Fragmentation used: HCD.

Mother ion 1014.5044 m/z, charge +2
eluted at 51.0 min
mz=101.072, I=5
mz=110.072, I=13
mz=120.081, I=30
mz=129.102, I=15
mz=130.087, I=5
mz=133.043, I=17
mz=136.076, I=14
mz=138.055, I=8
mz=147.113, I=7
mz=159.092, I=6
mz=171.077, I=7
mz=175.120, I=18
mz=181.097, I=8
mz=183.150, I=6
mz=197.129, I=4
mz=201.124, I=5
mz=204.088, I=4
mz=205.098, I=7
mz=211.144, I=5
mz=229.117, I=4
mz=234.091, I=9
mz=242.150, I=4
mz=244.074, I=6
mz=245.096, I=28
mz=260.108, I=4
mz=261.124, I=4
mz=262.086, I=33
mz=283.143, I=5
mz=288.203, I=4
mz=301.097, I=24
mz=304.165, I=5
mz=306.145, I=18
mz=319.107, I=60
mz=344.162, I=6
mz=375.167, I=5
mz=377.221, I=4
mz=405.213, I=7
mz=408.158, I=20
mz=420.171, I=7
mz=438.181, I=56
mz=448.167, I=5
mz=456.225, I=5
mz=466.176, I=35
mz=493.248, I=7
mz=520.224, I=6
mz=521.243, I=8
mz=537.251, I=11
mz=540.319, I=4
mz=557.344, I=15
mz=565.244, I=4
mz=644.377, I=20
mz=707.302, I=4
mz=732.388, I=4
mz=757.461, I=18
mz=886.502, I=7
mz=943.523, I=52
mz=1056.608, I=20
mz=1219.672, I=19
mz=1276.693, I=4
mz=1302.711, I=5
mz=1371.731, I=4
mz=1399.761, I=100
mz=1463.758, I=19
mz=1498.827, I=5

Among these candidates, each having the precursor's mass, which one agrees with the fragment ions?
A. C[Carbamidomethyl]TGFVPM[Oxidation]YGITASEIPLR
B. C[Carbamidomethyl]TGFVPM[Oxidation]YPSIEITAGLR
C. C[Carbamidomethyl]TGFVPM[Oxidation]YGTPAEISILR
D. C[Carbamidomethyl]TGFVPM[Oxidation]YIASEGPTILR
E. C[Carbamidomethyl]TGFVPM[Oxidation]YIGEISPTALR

The peptide is C[Carbamidomethyl]TGFVPM[Oxidation]YIGEISPTALR (E). Compare the matched b and y ions: 11 for A, 10 for B, 10 for C, 11 for D and 15 for E.

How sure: 99%
Matched peaks: y13-CH4SO at 1399.761, b3 at 319.107, a4 at 438.181, y9 at 943.523, b4 at 466.176, b2 at 262.086, immonium F at 120.081, internal PM[Oxidation] at 245.096, b3-H2O at 301.097, y6 at 644.377, y10 at 1056.608, internal PM[Oxidation]Y at 408.158, y11 at 1219.672, y13 at 1463.758, y7 at 757.461, internal TGF at 306.145, y1 at 175.120, a1 at 133.043, y5 at 557.344, immonium Y at 136.076, a5 at 537.251, a2 at 234.091, internal PM[Oxidation]YI at 521.243, internal TGFV at 405.213, internal GF at 205.098, y8 at 886.502, b2-H2O at 244.074, internal GFV at 304.165, y14-CH4SO at 1498.827, internal IS at 201.124, y12-CH4SO at 1302.711, b4-H2O at 448.167, y5-NH3 at 540.319, internal VP at 197.129, y2 at 288.203, b5 at 565.244, y13^2 at 732.388